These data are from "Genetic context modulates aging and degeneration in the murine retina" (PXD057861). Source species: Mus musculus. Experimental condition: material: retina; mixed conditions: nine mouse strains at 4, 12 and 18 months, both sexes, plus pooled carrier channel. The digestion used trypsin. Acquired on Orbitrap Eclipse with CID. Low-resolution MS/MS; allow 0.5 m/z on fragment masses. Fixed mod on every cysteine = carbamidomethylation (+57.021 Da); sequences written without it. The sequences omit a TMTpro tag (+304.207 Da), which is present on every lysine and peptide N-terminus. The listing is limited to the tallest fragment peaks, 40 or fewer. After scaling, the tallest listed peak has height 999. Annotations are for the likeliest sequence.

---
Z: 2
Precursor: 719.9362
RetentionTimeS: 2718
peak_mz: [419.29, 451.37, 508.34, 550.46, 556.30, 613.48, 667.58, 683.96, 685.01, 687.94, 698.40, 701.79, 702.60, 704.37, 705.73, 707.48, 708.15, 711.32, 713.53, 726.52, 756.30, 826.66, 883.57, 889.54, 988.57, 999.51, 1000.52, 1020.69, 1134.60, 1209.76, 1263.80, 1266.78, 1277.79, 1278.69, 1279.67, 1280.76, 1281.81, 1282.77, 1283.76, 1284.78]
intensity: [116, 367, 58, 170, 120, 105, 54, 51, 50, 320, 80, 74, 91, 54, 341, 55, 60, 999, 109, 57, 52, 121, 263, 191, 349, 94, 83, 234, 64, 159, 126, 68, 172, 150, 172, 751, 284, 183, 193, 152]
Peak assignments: 711.32 (prec-H2O²⁺), 451.37 (y1), 988.57 (b6), 883.57 (y5), 1020.69 (y6), 889.54 (b5), 550.46 (y2), 826.66 (y4), 556.30 (b2), 419.29 (b1), 713.53 (y3), 613.48 (b3), 698.40 (a4), 726.52 (b4)
Top candidate: NHGLYVK, confident
Mods: only the fixed ones | Chemical formula: C54[13C]14H109N13[15N]4O16 | Share of listed intensity explained: 46% | Backbone bonds with an ion: 6 of 6 | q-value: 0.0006 | Residues whose order the peaks leave open: none